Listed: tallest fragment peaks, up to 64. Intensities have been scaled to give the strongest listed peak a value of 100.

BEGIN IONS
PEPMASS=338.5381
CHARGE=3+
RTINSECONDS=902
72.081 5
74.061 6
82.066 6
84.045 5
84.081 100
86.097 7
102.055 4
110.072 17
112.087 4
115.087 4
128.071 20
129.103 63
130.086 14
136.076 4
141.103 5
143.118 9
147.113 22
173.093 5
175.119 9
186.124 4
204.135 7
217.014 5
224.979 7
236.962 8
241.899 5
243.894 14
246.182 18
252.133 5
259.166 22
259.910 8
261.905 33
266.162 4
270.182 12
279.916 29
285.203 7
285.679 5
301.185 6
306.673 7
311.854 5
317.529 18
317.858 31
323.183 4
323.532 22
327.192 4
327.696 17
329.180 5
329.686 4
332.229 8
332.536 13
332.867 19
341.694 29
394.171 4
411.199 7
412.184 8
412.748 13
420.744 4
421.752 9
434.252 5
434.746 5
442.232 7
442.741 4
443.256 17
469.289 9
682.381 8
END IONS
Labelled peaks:
74.061  y1++
84.081  imm K-NH3
110.072  imm H
112.087  imm R-NH3
129.103  y1-H2O+
130.086  y1-NH3+
136.076  imm Y
147.113  y1+
285.203  b2+
332.229  y2+
332.536  precursor-H2O+++
332.867  precursor-NH3+++
341.694  b5++
420.744  y6-NH3++
434.252  b6++
469.289  y3+
682.381  b5+
Top hit: RKPYHK[Carbamidomethyl]K
Match probability: 90%
Modifications: carbamidomethylation on K6
Matched intensity: 42%
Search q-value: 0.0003
Source protein: Small ribosomal subunit protein eS8 (RPS8, P62241)
Protein positions: 18-24
Observed mass: 1012.592 Da
Residues whose order the peaks leave open: R1-K2, P3-Y4

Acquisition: The sample comes from Homo sapiens. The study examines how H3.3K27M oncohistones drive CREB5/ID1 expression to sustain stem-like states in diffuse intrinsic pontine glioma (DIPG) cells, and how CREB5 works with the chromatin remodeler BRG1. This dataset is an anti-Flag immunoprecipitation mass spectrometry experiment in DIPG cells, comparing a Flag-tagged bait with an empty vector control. Sample conditions: material: cells; extract: anti-Flag immunoprecipitation. Proteins were cut into peptides with trypsin. Fragment spectra were generated by HCD and measured on Q Exactive HF.